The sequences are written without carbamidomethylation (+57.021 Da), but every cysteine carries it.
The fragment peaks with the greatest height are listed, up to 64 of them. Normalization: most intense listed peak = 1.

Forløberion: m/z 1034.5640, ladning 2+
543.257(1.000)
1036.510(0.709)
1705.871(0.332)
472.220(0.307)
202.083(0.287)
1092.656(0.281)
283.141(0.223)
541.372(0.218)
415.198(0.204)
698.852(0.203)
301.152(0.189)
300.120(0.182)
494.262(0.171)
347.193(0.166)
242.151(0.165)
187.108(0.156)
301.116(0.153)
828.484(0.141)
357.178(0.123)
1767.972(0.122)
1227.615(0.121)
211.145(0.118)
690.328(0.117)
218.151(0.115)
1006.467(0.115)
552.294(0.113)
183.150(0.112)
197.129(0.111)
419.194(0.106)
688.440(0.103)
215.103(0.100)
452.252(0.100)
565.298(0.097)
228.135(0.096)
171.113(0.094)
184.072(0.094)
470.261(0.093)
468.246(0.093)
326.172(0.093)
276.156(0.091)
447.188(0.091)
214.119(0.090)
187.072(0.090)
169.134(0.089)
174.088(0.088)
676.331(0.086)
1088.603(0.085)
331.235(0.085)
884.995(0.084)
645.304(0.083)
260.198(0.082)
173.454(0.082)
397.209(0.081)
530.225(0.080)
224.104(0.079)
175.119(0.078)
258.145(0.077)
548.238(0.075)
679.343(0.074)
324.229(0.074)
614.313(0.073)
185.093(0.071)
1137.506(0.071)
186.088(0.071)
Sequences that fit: {"NSVPSDFTKPGHIFPLIAK": 0.90}
Formula: C97H150N24O26
Monoisotopic mass: 2067.1153 Da
Mass error: -0.9 ppm
Cleavages seen: 7 of 18
Protein's organism: Fusobacterium nucleatum
Stretches of unproven order: N1-S2, P4-K9, P10-I13, P15-L16, A18-K19
Matched peaks:
| m/z | ion |
|---|---|
| 202.083 | b2 |
| 1092.656 | y10 |
| 283.141 | b3-H2O |
| 541.372 | y5 |
| 301.152 | b3 |
| 1767.972 | y16 |
| 218.151 | y2 |
| 688.440 | y6 |
| 184.072 | b2-H2O |
| 174.088 | a2 |
| 331.235 | y3 |

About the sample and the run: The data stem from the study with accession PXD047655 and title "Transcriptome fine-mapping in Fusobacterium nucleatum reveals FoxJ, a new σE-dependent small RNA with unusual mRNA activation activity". The sample was taken from Fusobacterium nucleatum subsp. nucleatum ATCC 23726. For digestion, trypsin was used. The peptide ions were fragmented by HCD; the mass spectrometer was Orbitrap Fusion.